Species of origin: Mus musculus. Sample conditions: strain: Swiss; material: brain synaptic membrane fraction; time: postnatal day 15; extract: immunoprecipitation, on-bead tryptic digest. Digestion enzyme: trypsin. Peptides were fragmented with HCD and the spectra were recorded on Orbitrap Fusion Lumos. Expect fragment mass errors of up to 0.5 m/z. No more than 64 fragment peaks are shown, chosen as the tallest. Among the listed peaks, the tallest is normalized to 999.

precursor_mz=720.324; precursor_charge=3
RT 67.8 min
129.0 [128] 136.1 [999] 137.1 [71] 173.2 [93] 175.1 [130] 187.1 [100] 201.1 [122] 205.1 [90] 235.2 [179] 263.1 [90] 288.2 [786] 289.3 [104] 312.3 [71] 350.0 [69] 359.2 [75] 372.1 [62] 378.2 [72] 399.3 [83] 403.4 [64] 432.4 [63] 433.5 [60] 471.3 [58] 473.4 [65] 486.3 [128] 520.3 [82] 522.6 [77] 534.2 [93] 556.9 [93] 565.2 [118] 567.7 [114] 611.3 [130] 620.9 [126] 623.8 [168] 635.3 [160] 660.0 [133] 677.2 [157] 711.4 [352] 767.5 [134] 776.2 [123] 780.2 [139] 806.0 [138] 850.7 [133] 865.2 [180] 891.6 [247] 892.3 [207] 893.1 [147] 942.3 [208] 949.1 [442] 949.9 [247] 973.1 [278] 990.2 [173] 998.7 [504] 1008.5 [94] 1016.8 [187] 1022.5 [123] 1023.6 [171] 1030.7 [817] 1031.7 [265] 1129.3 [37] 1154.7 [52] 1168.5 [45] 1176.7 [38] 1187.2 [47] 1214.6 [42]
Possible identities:
- FEPGM(+15.99)HEQQGGSNDIGGINR | very likely, 90%
Modified residues: oxidation on M5
Intensity explained: 8%
Backbone bonds with an ion: 5 of 19
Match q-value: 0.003
Taxon: Mus musculus
Neutral mass: 2157.950 Da
Fragment annotation: 175.1 y1; 473.4 y9²⁺; 865.2 y16²⁺; 942.3 y18²⁺; 1214.6 b11; 850.7 b16²⁺; 611.3 y6-H2O